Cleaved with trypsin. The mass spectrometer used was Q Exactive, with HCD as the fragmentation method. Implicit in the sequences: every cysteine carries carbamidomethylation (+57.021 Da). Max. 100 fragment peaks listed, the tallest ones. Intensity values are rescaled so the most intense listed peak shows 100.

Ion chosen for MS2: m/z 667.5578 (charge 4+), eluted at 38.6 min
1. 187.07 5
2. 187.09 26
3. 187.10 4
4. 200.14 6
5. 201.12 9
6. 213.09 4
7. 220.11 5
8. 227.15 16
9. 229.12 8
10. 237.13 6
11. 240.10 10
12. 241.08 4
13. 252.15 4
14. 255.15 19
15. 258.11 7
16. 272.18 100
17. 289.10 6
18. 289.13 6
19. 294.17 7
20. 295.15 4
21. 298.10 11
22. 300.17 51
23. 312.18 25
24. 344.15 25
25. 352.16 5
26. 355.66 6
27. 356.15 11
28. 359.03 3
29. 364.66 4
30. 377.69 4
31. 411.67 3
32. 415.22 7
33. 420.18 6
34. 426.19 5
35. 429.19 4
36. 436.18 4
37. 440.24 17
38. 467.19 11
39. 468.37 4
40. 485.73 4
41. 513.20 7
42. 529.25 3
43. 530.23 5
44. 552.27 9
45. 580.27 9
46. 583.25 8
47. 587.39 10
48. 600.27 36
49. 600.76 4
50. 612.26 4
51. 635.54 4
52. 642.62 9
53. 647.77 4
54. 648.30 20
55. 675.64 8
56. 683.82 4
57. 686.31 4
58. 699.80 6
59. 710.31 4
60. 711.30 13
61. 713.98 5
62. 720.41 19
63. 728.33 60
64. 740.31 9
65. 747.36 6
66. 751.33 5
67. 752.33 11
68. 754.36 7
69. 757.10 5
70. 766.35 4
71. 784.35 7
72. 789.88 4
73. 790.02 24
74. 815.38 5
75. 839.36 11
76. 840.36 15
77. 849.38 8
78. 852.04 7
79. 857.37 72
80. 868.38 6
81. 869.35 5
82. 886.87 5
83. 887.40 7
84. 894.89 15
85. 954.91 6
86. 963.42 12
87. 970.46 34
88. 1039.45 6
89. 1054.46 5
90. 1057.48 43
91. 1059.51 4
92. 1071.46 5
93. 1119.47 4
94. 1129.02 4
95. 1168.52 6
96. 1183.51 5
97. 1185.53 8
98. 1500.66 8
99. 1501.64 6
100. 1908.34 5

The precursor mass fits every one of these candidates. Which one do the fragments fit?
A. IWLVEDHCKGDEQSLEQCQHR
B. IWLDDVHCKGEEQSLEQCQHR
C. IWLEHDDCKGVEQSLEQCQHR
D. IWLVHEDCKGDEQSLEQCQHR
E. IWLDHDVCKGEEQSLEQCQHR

Candidate B: IWLDDVHCKGEEQSLEQCQHR. Matched ions (b and y): 17 for A, 24 for B, 17 for C, 17 for D and 21 for E.

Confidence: secure
What each peak is: 187.07 (GE internal) | 201.12 (SL internal) | 229.12 (LD internal) | 237.13 (VH internal) | 240.10 (EQ-H2O internal) | 258.11 (EQ internal) | 272.18 (a2) | 289.10 (QC internal) | 289.13 (CK internal) | 294.17 (y2-H2O) | 295.15 (y2-NH3) | 298.10 (HC internal) | 300.17 (b2) | 312.18 (y2) | 344.15 (LDD internal) | 352.16 (DVH internal) | 356.15 (y5-NH3++) | 364.66 (y5++) | 420.18 (y6-H2O++) | 426.19 (HCK internal) | 429.19 (y6++) | 440.24 (y3) | 467.19 (DDVH internal) | 485.73 (y7++) | 529.25 (y8++) | 530.23 (WLDD internal) | 583.25 (y4-NH3) | 600.27 (y4) | 642.62 (y15+++) | 675.64 (y16+++) | 711.30 (y5-NH3) | 713.98 (y17+++) | 728.33 (y5) | 752.33 (y18+++) | 790.02 (y19+++) | 839.36 (y6-H2O) | 849.38 (b14++) | 852.04 (y20+++) | 857.37 (y6) | 894.89 (y14++) | 954.91 (y15-NH3++) | 963.42 (y15++) | 970.46 (y7) | 1039.45 (b8) | 1057.48 (y8) | 1119.47 (y18-NH3++) | 1168.52 (y9-NH3) | 1185.53 (y9) | 1500.66 (y12)